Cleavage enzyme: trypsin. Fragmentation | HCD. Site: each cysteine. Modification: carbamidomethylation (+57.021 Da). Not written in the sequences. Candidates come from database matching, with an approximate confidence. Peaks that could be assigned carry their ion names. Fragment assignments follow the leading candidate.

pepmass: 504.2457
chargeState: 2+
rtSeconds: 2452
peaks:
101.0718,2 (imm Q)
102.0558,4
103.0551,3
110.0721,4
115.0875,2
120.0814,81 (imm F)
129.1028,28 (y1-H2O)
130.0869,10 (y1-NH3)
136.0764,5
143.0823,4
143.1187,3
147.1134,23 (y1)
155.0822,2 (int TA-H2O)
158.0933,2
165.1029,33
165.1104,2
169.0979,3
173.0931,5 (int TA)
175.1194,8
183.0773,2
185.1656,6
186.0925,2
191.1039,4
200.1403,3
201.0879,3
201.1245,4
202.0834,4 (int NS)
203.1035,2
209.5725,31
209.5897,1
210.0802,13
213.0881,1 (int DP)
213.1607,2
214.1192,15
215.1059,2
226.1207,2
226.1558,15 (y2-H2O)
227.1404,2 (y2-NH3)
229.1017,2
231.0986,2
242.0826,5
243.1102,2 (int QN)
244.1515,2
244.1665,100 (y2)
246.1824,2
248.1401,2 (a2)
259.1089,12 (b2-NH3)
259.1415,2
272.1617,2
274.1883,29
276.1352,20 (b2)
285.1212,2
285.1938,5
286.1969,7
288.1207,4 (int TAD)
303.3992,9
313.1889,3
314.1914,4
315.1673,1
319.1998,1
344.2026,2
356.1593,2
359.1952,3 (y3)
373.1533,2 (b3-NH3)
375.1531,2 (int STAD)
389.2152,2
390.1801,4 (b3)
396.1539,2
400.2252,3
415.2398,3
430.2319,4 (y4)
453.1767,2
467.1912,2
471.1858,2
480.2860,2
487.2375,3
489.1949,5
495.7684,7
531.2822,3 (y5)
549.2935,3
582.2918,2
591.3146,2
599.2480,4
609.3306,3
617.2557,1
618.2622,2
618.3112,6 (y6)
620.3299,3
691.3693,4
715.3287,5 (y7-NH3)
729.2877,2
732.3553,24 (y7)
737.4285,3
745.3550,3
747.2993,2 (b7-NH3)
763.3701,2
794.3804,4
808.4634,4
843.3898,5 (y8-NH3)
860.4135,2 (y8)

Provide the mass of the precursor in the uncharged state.
1006.477 Da, obtained as 2 × (m/z − 1.00728).

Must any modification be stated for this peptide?
No, there is none to report.

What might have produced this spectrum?
FQNSTADPK 99%

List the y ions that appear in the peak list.
y1, y2, y3, y4, y5, y6, y7 and y8.

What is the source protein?
GEO12235p1 (Mia40, Q9VAA6), residues 72 to 80.

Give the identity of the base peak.
Peak m/z 244.1665 -> y2: the last 2 residues (PK), charge 1+.

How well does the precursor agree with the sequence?
Error in ppm: +4.8 (calculated m/z 504.2433).